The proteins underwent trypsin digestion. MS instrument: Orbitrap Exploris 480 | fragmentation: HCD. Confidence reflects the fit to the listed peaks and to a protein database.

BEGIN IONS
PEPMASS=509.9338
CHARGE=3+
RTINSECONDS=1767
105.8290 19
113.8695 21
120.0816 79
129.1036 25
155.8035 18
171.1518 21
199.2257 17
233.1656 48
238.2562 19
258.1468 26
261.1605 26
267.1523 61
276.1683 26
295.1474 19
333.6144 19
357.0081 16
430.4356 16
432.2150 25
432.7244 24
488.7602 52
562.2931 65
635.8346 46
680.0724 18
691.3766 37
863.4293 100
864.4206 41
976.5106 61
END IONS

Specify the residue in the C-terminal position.
It is arginine (R).

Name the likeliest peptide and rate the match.
SGLFFLGDASKETR
How sure: very high

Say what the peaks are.
120.0816 → immonium F
233.1656 → LF-CO internal
258.1468 → b3
261.1605 → LF internal
267.1523 → y4^2
276.1683 → y2
295.1474 → FF internal
432.2150 → y8^2
488.7602 → y9^2
562.2931 → b11^2
635.8346 → y11^2
691.3766 → y6
863.4293 → y8
976.5106 → y9